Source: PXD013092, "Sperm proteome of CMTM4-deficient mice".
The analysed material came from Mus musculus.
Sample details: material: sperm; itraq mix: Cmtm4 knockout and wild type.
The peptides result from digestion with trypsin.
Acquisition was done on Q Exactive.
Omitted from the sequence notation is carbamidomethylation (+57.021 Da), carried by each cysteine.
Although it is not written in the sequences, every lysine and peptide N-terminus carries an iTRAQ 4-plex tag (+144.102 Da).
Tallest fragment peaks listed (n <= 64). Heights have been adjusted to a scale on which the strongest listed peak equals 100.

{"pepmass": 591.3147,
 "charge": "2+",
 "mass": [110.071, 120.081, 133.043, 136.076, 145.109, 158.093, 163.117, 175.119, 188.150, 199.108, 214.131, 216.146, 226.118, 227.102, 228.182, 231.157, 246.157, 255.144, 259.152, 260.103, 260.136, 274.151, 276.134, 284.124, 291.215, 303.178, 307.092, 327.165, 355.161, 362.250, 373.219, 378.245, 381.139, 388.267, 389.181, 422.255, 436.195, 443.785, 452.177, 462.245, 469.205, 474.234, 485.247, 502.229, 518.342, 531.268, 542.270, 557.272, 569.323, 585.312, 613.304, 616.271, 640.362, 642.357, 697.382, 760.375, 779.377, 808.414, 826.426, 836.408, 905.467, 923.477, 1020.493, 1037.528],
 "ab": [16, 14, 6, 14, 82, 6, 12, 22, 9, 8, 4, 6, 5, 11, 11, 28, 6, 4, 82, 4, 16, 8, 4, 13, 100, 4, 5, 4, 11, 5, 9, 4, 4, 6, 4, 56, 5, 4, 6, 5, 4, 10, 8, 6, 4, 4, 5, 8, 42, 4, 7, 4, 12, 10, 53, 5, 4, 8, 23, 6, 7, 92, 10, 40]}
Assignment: NPEGAFMK, confident, 99%
Elemental formula: C47[13C]6H84N12[15N]2O14S
Monoisotopic mass: 1180.6154 Da
Precursor mass error: -0.5 ppm
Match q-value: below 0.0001
Source protein: Leucine rich repeat containing 37 (Lrrc37, A2A9H6)
Protein positions: 2950-2957
Taxon: Mus musculus
Measured neutral mass: 1180.615 Da
Stretches of unproven order: none
Ions assigned: 291.215 [y_1]; 422.255 [y_2]; 569.323 [y_3]; 640.362 [y_4]; 697.382 [y_5]; 826.426 [y_6]; 923.477 [y_7]; 462.245 [y_7(2+)]; 259.152 [b_1]; 485.247 [b_3]; 542.270 [b_4]; 613.304 [b_5]; 760.375 [b_6]; 808.414 [y_6-18]; 905.467 [y_7-18]; 231.157 [a_1]; 585.312 [a_5]; 199.108 [int. PE-28]; 227.102 [int. PE]; 276.134 [int. GAF]; 284.124 [int. PEG]; 355.161 [int. PEGA]; 502.229 [int. PEGAF]; 120.081 [immonium F]; 145.109 [cleaved tag]